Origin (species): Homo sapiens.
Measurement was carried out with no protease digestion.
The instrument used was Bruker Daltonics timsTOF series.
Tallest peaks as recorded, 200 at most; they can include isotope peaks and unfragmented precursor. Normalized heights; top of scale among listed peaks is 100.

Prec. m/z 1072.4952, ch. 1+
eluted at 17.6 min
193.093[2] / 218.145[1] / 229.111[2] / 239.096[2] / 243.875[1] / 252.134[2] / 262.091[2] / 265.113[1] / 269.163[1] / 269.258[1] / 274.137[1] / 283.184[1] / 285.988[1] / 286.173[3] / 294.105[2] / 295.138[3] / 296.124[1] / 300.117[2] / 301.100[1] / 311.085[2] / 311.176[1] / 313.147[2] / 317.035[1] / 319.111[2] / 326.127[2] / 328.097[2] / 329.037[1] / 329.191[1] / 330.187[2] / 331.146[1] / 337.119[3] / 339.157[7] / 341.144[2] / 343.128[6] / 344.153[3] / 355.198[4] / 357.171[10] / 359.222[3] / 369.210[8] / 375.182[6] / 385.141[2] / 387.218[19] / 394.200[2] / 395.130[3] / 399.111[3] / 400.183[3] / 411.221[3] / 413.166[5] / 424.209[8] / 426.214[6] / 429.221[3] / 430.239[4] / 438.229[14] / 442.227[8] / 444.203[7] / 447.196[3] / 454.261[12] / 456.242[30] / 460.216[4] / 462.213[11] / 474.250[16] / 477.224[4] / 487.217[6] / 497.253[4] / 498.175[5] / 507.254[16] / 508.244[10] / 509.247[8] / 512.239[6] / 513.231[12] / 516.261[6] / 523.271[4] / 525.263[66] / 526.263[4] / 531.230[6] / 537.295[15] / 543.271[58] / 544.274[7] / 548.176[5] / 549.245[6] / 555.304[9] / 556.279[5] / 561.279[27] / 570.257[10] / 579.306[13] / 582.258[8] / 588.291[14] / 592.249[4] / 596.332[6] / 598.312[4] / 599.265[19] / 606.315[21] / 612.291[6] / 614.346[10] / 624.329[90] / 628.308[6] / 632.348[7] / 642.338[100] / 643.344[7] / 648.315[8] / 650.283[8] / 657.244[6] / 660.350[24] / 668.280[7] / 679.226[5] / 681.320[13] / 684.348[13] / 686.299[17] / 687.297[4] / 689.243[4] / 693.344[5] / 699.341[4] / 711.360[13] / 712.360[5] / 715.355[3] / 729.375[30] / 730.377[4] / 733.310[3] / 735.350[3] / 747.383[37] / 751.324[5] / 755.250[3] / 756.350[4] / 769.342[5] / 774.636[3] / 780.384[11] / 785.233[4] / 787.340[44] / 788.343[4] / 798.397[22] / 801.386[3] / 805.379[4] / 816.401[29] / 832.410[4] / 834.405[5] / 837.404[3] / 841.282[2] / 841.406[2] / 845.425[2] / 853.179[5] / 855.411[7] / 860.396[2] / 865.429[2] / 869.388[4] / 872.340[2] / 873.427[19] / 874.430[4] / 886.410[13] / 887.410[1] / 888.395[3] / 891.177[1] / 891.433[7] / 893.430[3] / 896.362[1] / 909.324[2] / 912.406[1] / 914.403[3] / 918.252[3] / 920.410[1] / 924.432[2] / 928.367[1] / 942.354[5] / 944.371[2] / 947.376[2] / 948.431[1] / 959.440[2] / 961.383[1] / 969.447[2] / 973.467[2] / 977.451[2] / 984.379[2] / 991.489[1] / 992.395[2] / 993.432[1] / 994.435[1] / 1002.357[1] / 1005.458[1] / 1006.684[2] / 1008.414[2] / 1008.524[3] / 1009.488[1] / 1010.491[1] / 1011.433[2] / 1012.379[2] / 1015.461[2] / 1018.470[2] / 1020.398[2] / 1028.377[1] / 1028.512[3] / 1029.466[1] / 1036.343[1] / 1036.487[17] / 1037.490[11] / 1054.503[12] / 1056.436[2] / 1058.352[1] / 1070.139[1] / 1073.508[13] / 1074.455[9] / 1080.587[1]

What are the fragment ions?
m/z 642.338: b7-H2O
m/z 543.271: b6-H2O
m/z 787.340: y8
m/z 747.383: b8
m/z 729.375: b8-H2O
m/z 456.242: b5-H2O
m/z 816.401: b9-H2O
m/z 561.279: b6
m/z 660.350: b7
m/z 599.265: y6
m/z 387.218: b4
m/z 873.427: b10-H2O
m/z 686.299: y7
m/z 474.250: b5
m/z 886.410: y9
m/z 1054.503: precursor-H2O
m/z 891.433: b10
m/z 632.348: a7
m/z 668.280: y7-H2O
m/z 544.274: b6-H2O isotope
m/z 643.344: b7-H2O isotope
m/z 375.182: VTSS internal
m/z 512.239: y5
m/z 413.166: y4
m/z 834.405: b9
m/z 769.342: y8-H2O
m/z 730.377: b8-H2O isotope
m/z 687.297: y7 isotope
m/z 788.343: y8 isotope
m/z 874.430: b10-H2O isotope
m/z 359.222: a4
m/z 286.173: b3
m/z 239.096: y2
m/z 326.127: y3
m/z 274.137: SSV internal
m/z 887.410: y9 isotope

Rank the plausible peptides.
SVVTSSVSSGY
Estimated probability: 90%

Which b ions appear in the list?
b3, b4, b5, b6, b7, b8, b9 and b10.

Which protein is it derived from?
Keratin, type II cytoskeletal 5 (KRT5, P13647), residues 492 to 502.